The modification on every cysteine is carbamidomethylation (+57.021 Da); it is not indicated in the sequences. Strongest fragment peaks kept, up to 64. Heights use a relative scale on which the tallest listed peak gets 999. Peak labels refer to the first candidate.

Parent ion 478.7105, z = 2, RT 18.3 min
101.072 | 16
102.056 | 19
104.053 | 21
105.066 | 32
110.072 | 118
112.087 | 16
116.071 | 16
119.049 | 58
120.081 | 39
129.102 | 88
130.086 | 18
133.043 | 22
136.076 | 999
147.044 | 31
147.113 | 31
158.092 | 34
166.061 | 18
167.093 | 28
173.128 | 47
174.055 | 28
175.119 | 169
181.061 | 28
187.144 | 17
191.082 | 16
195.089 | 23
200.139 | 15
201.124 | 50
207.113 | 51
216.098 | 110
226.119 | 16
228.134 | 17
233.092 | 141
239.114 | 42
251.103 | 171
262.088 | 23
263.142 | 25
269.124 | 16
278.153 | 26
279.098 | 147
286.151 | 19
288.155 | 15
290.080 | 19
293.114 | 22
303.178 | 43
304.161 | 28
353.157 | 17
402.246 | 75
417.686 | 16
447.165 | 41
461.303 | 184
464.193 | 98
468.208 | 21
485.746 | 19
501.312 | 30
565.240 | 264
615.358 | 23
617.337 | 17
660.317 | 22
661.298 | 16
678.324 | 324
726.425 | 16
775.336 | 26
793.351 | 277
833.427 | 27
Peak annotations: 175.12 = y1; 304.16 = y2; 464.19 = y3; 565.24 = y4; 678.32 = y5; 793.35 = y6; 279.10 = b2; 158.09 = y1-17; 286.15 = y2-18; 447.17 = y3-17; 660.32 = y5-18; 661.30 = y5-17; 775.34 = y6-18; 251.10 = a2; 290.08 = int CE; 102.06 = imm(E); 112.09 = imm(R-17); 133.04 = imm(C(cam)); 136.08 = imm(Y)
Best match: YDLTCER (firm)
Modified residues: only the fixed ones | Elemental formula: C39H61N11O15S | Intensity explained: 61% | Bonds covered: 6 of 6 | Order taken from the database: none

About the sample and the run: Proteins were cut into peptides with trypsin. Spectra were recorded on Q Exactive HF using HCD fragmentation.